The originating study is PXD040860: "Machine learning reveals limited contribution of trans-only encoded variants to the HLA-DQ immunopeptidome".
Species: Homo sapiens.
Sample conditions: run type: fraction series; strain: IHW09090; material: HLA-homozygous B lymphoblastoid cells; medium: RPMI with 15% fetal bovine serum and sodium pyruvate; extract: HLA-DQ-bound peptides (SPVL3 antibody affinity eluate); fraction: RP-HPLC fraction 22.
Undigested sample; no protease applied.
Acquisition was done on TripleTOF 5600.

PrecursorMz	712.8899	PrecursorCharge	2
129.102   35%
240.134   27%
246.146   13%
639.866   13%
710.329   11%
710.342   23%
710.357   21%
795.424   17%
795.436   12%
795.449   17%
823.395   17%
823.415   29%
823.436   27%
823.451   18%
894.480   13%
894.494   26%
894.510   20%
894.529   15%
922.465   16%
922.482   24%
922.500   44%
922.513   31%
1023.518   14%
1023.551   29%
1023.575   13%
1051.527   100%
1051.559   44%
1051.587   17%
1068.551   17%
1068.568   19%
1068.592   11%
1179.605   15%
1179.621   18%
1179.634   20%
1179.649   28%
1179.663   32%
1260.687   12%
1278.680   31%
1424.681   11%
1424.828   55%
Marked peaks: 246.146 is y2, 710.342 is b6, 823.415 is b7, 922.482 is b8, 1051.527 is b9, 1179.621 is b10, 1278.680 is b11, 1260.687 is b11-18, 795.424 is a7, 894.494 is a8
Proposed sequence: (-17.03)-QRQWAGLVEKVQ (prob. 99%)
Modifications: cyclisation to pyroglutamate on the N-terminus
Chemical formula: C64H101N19O18
Theoretical neutral mass: 1423.7572 Da
Precursor error: +5.6 ppm
Cleavages seen: 6 of 11
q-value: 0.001
Source protein: Apolipoprotein E (APOE, P02649)
Position in protein: 291-302